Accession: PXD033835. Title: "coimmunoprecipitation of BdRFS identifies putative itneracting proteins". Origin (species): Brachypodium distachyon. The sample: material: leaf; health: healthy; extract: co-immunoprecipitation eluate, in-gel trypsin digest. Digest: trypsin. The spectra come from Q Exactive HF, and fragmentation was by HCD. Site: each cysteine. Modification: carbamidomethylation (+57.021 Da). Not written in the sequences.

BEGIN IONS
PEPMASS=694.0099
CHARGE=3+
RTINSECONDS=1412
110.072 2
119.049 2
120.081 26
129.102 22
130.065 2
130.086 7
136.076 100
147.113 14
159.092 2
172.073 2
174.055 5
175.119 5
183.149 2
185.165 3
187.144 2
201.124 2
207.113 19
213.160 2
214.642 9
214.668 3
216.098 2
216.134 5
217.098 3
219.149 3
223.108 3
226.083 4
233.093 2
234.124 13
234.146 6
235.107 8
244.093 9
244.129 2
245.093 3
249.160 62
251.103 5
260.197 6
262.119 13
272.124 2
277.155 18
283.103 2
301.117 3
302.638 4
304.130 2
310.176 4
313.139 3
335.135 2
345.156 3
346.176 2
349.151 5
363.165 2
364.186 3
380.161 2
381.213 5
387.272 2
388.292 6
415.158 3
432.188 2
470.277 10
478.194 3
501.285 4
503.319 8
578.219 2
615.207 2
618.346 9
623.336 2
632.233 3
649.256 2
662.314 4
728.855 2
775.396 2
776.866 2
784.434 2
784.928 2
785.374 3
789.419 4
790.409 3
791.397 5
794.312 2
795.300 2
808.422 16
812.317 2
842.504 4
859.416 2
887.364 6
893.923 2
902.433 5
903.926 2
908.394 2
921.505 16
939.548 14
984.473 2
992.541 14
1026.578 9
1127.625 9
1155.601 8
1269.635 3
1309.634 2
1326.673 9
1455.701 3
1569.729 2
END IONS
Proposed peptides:
#1 IYSFNEGNYALW(+3.99)DDKLK (0.90)
PTMs: oxidation to kynurenine on W12
Monoisotopic mass: 2078.9949 Da
Precursor error: +6.2 ppm
Share of listed intensity explained: 72%
Bonds covered: 14 of 16
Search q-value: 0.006
From protein: Fructose-1,6-bisphosphatase, chloroplastic (LOC100840857, A0A2K2DTT5)
Protein positions: 345-361
Precursor neutral mass: 2079.008 Da
Fragment annotation: {"147.113": "y1 +K", "260.197": "y2 +L", "388.292": "y3 +K", "503.319": "y4 +D", "618.346": "y5 +D", "808.422": "y6 +W(+3.99)", "921.505": "y7 +L", "992.541": "y8 +A", "1155.601": "y9 +Y", "1326.673": "y11 +GN", "1455.701": "y12 +E", "785.374": "y13++ +N", "902.433": "y15++ +SF", "277.155": "b2 +IY", "364.186": "b3 +S", "129.102": "y1-H2O", "130.086": "y1-NH3", "790.409": "y6-H2O", "791.397": "y6-NH3", "1309.634": "y11-NH3", "776.866": "y13-NH3++", "893.923": "y15-NH3++", "346.176": "b3-H2O", "249.160": "a2", "172.073": "internal GN", "207.113": "internal SF-CO", "216.098": "internal NE-CO", "216.134": "internal DK-CO", "217.098": "internal SF-H2O", "223.108": "internal YS-CO", "226.083": "internal NE-H2O", "233.093": "internal YS-H2O", "234.124": "internal FN-CO", "235.107": "internal SF", "244.093": "internal NE", "244.129": "internal DK", "251.103": "internal YS", "262.119": "internal FN", "283.103": "internal NEG-H2O", "301.117": "internal NEG", "335.135": "internal GNY", "349.151": "internal SFN", "415.158": "internal NEGN", "478.194": "internal SFNE", "120.081": "immonium F", "136.076": "immonium Y", "159.092": "immonium W"}